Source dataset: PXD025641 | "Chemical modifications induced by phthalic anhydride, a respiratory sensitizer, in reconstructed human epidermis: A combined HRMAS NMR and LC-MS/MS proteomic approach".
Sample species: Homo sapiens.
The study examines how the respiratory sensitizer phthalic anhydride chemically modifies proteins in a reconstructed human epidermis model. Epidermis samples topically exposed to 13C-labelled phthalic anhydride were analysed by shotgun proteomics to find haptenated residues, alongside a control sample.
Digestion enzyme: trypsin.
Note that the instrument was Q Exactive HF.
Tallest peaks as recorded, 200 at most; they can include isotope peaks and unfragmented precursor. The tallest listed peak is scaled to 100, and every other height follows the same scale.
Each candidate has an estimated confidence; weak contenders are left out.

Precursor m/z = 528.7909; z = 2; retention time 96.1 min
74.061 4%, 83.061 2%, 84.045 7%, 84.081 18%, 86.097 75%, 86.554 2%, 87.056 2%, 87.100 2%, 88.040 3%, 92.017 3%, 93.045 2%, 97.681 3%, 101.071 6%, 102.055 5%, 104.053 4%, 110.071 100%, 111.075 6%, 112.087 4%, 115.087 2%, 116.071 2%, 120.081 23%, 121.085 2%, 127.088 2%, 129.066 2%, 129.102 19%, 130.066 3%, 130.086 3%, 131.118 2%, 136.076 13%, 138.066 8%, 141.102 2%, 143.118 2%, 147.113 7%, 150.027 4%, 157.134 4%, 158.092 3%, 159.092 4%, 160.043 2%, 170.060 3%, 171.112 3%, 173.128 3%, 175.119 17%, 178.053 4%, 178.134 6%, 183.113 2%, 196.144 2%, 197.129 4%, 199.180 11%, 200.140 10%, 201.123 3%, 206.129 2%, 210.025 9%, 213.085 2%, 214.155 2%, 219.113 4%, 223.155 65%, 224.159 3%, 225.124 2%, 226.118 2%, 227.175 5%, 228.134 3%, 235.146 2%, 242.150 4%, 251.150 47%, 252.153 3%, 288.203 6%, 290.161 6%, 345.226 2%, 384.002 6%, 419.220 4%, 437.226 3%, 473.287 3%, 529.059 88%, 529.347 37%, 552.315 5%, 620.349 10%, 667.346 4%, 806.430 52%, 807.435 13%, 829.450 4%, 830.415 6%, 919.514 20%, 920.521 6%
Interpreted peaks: y1 +R at 175.12, y2 +I at 288.20, y3 +G at 345.23, y4 +Q at 473.29, y5 +F at 620.35, y6 +W at 806.43, y7 +L at 919.51, b2 +HL at 251.15, b3 +W at 437.23, y1-NH3 at 158.09, b3-H2O at 419.22, a2 at 223.16, int. GI-CO at 143.12, int. GI at 171.11, imm. Q-NH3 at 84.05, imm. L/I at 86.10, imm. Q at 101.07, imm. H at 110.07, imm. R-NH3 at 112.09, imm. F at 120.08, imm. W at 159.09, imm. L/I iso1 at 87.10, imm. H iso1 at 111.08, imm. F iso1 at 121.09, a2 iso1 at 224.16, b2 iso1 at 252.15, y6 iso1 at 807.44, y7 iso1 at 920.52
Peptide call: HLWFQGIR
Confidence in the match: very high
Modifications: none
Elemental formula: C51H73N15O10
Calculated monoisotopic mass: 1055.5665 Da
Intensity explained: 57%
Cleavages seen: 7 of 7
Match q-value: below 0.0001
Neutral mass: 1055.567 Da
Order taken from the database: none